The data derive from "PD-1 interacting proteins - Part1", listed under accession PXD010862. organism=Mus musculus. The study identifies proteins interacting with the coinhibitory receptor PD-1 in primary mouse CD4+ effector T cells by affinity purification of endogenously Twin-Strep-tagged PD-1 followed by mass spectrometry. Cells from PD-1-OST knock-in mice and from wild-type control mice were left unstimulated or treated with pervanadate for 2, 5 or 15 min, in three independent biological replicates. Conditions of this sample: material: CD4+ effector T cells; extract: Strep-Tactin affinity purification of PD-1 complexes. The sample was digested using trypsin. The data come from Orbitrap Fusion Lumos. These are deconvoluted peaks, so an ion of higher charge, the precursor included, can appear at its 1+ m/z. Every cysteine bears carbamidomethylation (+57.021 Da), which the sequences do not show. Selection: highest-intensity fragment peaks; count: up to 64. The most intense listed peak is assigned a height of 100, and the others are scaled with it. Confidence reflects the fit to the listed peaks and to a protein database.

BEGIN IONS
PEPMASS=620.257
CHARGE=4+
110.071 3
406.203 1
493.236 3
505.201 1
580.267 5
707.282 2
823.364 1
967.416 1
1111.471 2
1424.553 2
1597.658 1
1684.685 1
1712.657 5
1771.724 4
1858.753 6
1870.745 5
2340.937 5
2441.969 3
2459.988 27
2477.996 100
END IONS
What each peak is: y(4) = 406.203; y(5) = 493.236; y(6) = 580.267; y(8) = 823.364; y(10) = 967.416; y(12) = 1111.471; y(16) = 1597.658; y(17) = 1684.685; y(18) = 1771.724; y(19) = 1858.753; y(25) = 2340.937; b(8) = 707.282; b(15) = 1424.553; b(19) = 1712.657; precursor = 2477.996; imm(H) = 110.071
What it could be:
1) HGSGSGHSSSYGQ[Deamidated]HGSGSGWSSSSGR [90%]
PTMs: deamidation on Q13 | Share of listed intensity explained: 80% | Bond coverage: 13 of 25 | Protein: Hornerin (HRNR, Q86YZ3) | Species: Homo sapiens | Order not fixed by the main ion series: G2-H7, Y11-H14, G17-S18, S23-R26